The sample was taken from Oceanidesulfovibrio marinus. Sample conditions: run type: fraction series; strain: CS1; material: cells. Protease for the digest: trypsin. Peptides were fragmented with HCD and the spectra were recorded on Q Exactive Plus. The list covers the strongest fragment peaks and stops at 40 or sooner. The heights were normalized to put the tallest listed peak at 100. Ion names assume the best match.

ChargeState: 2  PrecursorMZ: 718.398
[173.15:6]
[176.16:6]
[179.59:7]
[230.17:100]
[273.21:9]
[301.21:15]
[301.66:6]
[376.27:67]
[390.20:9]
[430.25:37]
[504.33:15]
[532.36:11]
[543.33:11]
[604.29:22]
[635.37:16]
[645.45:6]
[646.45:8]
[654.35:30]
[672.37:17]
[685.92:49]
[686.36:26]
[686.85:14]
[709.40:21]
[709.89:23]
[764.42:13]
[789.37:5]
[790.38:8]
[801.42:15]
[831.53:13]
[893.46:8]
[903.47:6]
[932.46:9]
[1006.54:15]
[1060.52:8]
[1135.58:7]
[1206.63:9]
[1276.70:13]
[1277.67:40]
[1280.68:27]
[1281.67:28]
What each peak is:
y1 376.27
y2 504.33
y3 635.37
y4 764.42
y5 893.46
y6 1006.54
y7 1135.58
b1 301.21
b2 430.25
b3 543.33
b4 672.37
b5 801.42
b6 932.46
b7 1060.52
a1 273.21
p-H2O²⁺ 709.40
whole tag 230.17
p-H2O²⁺ isotope 709.89
Call: [+229.1629]-AELEEMQK[+229.1629]
Chance of being right: 0.99
Chemical formula: C56[13C]8H108N12[15N]2O20S | Monoisotopic mass: 1434.7794 Da | Cleavages seen: 7 of 7 | Residues the ladder does not order: none
Likely also present: [+229.1629]-C[+57.0215]VDNAIGVK[+229.1629] [z=2] - y3 532.36, b3 604.29, y4 645.45, b5 789.37